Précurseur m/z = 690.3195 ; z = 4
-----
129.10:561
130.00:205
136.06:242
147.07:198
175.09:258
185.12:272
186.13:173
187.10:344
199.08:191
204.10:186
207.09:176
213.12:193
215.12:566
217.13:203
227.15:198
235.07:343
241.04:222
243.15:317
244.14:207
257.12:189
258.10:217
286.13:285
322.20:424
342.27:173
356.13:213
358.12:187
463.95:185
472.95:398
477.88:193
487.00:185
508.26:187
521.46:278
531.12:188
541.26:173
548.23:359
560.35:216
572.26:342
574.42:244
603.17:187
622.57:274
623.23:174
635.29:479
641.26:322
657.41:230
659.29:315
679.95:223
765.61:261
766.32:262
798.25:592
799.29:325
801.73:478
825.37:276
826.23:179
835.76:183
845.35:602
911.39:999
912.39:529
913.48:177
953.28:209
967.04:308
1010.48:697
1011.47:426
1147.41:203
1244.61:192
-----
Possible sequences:
1. KNVTES(+79.97)PSFSAGDNPHVLYSPEFR - toss-up, 50%
2. KNVTESPS(+79.97)FSAGDNPHVLYSPEFR - long shot, 25%
3. KNVTESPSFS(+79.97)AGDNPHVLYSPEFR - long shot, 20%
These differ only in where the modification sits.
From protein: Myelin-associated glycoprotein (Mag, P07722) | Protein positions: 540-563 | Species: Rattus norvegicus
Peak identities (best match):
136.06,immonium Y
175.09,y1
215.12,a2
243.15,b2
322.20,y2
342.27,b3
487.00,b9-H3PO4 2+
548.23,y4
572.26,b5
574.42,y9 2+
635.29,y5
641.26,b6-H3PO4
679.95,y11 2+
766.32,y13 2+
798.25,y6
799.29,y6 isotope
801.73,y14 2+
825.37,b8-H3PO4
826.23,b8-H3PO4 isotope
845.35,y15 2+
911.39,y7
912.39,y7 isotope
1010.48,y8
1011.47,y8 isotope
1147.41,y9
1244.61,y10

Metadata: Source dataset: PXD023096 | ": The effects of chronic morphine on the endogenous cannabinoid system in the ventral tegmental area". Material from Rattus norvegicus was analysed. Sample conditions: strain: Sprague Dawley; material: ventral tegmental area tissue; extract: RIPA lysate, SDS-PAGE in-gel trypsin digest. Data acquired on Orbitrap Fusion Lumos. Fragment tolerance: 0.5 m/z.